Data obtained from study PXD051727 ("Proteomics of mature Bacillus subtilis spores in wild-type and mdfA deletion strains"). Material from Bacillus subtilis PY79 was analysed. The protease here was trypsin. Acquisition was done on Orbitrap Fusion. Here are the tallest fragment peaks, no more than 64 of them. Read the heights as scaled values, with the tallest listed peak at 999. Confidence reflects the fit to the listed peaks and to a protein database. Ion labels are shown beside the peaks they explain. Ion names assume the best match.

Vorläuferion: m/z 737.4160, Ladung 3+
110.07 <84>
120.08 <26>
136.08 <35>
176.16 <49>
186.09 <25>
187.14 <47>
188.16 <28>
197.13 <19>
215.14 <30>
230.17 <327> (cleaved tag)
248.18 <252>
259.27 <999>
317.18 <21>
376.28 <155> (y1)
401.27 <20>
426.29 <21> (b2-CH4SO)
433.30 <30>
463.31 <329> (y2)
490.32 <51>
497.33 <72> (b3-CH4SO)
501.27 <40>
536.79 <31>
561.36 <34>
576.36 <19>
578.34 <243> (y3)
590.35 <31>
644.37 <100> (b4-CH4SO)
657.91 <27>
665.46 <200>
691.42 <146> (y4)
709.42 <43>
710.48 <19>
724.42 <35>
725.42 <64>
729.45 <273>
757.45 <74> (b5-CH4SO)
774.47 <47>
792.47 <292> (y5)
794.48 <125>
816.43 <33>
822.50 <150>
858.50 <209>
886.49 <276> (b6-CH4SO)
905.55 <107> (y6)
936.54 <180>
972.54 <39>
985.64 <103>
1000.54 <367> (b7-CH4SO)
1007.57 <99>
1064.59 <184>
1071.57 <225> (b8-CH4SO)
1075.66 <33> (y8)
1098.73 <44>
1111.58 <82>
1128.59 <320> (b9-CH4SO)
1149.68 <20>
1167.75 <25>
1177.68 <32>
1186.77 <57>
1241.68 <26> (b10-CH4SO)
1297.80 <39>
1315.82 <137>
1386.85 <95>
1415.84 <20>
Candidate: [+229.1629]-M[+15.9949]LAM[+15.9949]LENAGLITLDSK[+229.1629] (prob. 90%)
Mods: a TMT 6/10/11-plex tag on the N-terminus, oxidation on M1, oxidation on M4 and a TMT 6/10/11-plex tag on K16 | Theoretical neutral mass: 2209.2104 Da | Mass error: +7.1 ppm | Source protein: Methionine-binding lipoprotein MetQ (metQ, O32167) | Location: 145-160 | Observed mass: 2209.226 Da | Order not shown by the fragments: M1-A8, G9-L10